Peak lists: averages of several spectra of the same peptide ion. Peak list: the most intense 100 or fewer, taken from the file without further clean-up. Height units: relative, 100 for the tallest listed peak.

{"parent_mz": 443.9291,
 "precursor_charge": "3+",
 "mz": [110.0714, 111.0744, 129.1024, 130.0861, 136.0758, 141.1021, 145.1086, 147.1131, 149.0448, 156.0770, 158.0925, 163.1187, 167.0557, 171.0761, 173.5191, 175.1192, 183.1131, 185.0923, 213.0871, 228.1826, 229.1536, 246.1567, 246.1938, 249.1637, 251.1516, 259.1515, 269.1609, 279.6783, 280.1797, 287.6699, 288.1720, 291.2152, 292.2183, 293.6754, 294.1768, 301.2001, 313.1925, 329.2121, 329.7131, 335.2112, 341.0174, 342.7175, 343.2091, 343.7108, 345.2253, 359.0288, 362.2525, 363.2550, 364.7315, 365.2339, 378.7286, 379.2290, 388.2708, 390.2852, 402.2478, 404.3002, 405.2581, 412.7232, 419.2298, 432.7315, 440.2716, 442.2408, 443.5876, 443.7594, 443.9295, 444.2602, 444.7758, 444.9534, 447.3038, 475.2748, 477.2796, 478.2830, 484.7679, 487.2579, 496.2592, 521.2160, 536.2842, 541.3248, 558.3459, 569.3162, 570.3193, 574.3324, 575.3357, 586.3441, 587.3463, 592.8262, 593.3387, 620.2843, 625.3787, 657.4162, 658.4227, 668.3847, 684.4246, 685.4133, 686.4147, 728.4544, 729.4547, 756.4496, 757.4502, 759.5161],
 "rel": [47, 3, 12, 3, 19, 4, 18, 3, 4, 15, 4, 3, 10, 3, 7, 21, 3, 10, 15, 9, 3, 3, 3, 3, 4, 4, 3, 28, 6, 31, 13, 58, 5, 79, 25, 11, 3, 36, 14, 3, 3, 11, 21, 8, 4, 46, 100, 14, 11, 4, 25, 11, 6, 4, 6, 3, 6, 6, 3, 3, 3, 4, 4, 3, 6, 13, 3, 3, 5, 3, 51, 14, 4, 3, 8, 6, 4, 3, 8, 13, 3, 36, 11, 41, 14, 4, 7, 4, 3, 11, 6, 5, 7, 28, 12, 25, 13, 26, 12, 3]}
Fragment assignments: {"291.2152": "y1 +K[+144.1021]", "362.2525": "y2 +A", "477.2796": "y3 +D", "574.3324": "y4 +P", "287.6699": "y4++", "229.1536": "b3++ +[+144.1021]-VRG", "586.3441": "b4 +E", "293.6754": "b4++", "685.4133": "b5 +V", "343.2091": "b5++", "756.4496": "b6 +A", "378.7286": "b6++", "484.7679": "b8++ +PD", "345.2253": "y2-NH3", "440.2716": "b3-NH3", "569.3162": "b4-NH3", "668.3847": "b5-NH3", "558.3459": "a4", "657.4162": "a5", "728.4544": "a6", "443.9295": "prec+++", "185.0923": "int(PD-CO)", "213.0871": "int(PD)", "442.2408": "int(RGEV)", "145.1086": "intact tag", "288.1720": "y4++ isotope", "292.2183": "y1 isotope", "294.1768": "b4++ isotope", "343.7108": "b5++ isotope", "363.2550": "y2 isotope", "379.2290": "b6++ isotope", "478.2830": "y3 isotope", "570.3193": "b4-NH3 isotope", "575.3357": "y4 isotope", "587.3463": "b4 isotope", "658.4227": "a5 isotope", "686.4147": "b5 isotope", "729.4547": "a6 isotope", "757.4502": "b6 isotope"}
Likeliest peptide: [+144.1021]-VRGEVAPDAK[+144.1021]
Certainty: high
Mods: an iTRAQ 4-plex tag on the N-terminus and an iTRAQ 4-plex tag on K10
Chemical formula: C52[13C]6H100N16[15N]2O17
Calculated monoisotopic mass: 1328.7656 Da
Intensity explained: 62%
Bond coverage: 7 of 9
Residues whose order the peaks leave open: V1-G3

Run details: The analysed material came from Plasmodium falciparum. Peptides were fragmented with HCD.